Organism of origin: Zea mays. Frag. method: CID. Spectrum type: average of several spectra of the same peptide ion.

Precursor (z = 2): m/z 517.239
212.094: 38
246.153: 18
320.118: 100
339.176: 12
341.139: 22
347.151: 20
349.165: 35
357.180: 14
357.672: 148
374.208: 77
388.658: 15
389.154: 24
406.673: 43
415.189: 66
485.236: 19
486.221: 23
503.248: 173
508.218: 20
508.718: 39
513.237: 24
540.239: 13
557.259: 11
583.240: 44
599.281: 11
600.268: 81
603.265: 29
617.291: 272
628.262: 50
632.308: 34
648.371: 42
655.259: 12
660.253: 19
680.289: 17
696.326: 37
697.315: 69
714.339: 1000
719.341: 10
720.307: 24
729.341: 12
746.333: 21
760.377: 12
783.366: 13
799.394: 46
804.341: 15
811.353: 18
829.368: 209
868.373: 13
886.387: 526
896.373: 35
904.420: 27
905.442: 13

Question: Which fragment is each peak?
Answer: y2 (246.153), y3 (374.208), y4 (503.248), y5 (617.291), y6 (714.339), y6(2+) (357.672), y7 (829.368), y7(2+) (415.189), y8 (886.387), b3 (320.118), b6 (660.253), y3-17 (357.180), y4-18 (485.236), y4-17 (486.221), y5-18 (599.281), y5-17 (600.268), y6-18 (696.326), y6-17 (697.315), y6-17(2+) (349.165), y7-18 (811.353), y7-17(2+) (406.673), y8-18 (868.373), p-18(2+) (508.218), p-17(2+) (508.718), int. PNE (341.139), int. PNEQA (540.239)

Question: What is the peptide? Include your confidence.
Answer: FGDPNEQAR, very high

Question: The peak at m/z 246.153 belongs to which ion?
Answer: It is y2 at m/z 246.153: the last 2 residues (AR), charge 1+.

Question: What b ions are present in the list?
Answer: b3 and b6.

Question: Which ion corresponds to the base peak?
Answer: The ion observed at m/z 714.339 is y6. It represents the last 6 residues (PNEQAR), charge 1+.

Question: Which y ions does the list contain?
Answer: y2, y3, y4, y5, y6, y7 and y8.